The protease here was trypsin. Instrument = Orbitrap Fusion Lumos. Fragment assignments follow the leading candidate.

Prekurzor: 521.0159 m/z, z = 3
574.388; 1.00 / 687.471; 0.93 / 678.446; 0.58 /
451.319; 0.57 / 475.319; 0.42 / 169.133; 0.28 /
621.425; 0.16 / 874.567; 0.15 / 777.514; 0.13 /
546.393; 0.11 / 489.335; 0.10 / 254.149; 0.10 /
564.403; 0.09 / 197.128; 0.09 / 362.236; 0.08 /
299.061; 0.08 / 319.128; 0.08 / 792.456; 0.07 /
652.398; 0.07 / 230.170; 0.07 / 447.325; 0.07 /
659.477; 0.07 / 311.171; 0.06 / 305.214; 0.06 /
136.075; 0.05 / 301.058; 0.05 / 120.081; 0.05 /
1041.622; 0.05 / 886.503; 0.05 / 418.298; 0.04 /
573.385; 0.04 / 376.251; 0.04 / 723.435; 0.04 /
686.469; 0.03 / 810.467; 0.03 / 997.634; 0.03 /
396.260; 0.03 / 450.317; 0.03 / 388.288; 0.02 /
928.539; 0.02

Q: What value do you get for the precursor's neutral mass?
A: The neutral mass is 1560.026 Da, from (m/z − 1.00728) × 3.

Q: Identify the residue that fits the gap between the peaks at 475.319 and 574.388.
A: A gap of 99.069 fits valine (V), residue mass 99.068.

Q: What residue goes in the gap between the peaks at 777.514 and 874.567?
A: With a residue mass of 97.053, proline (P) matches the gap of 97.053.

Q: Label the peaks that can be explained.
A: int(PV-CO) (169.133), int(PV) (197.128), int(PVG) (254.149), whole tag (305.214), int(PVGG) (311.171), b1 (362.236), a2 (447.325), y1 (451.319), b2 (475.319), a3 (546.393), y2 (564.403), b3 (574.388), y3 (621.425), a4 (659.477), y4 (678.446), b4 (687.471), y5 (777.514), y6 (874.567), b8 (997.634)

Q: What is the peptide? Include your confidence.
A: [TMTpro]-GLVLPVGGIK[TMTpro] (prob. 0.99)

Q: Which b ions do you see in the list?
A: b1, b2, b3, b4 and b8.

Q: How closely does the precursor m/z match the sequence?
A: The theoretical value, m/z 521.0159, yields a relative error of -0.1 ppm.

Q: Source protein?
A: Lon protease homolog 2, peroxisomal (Lonp2, Q9DBN5), residues 775 to 784.